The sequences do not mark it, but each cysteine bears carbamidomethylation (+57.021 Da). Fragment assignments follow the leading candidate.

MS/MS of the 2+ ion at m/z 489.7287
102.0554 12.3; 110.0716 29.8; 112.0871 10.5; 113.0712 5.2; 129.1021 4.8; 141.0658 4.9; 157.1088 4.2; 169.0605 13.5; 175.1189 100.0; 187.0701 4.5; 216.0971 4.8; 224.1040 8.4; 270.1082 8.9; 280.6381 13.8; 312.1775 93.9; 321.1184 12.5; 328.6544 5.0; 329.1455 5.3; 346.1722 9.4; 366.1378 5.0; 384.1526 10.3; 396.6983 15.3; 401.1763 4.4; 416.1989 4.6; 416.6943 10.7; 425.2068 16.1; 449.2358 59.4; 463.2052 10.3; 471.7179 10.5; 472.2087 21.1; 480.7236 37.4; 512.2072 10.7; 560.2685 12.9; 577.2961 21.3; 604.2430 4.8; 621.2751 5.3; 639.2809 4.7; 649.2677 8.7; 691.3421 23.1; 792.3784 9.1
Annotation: 175.1189 [y1], 312.1775 [y2], 449.2358 [y3], 480.7236 [p-H2O^2], 110.0716 [Imm-H], 691.3421 [y5], 577.2961 [y4], 425.2068 [y7^2], 396.6983 [y6^2], 280.6381 [y4-NH3^2], 169.0605 [b2-H2O], 560.2685 [y4-NH3], 102.0554 [a1], 512.2072 [b5-H2O], 416.6943 [y7-NH3^2], 112.0871 [Imm-R-NH3], 384.1526 [b4-H2O], 346.1722 [y5^2], 792.3784 [y6], 270.1082 [b3-H2O], 649.2677 [b6-H2O], 216.0971 [internal TN], 416.1989 [y7-H2O^2], 187.0701 [b2], 401.1763 [internal GTNQ], 157.1088 [y1-H2O]
Leading candidate: EGTNQHHR
How sure: firm
PTMs: none; Theoretical neutral mass: 977.4427 Da; Precursor error: +0.1 ppm; Explained intensity: 84%; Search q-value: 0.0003; Neutral mass: 977.443 Da; Residues the ladder does not order: none

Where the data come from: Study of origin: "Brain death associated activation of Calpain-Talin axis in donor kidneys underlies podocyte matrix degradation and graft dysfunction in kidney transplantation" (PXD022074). The sample comes from Homo sapiens. Conditions of this sample: run type: fraction series; material: kidney cortex biopsy, pooled; fraction: gel slice 11. The protease used was trypsin. The instrument was Q Exactive HF.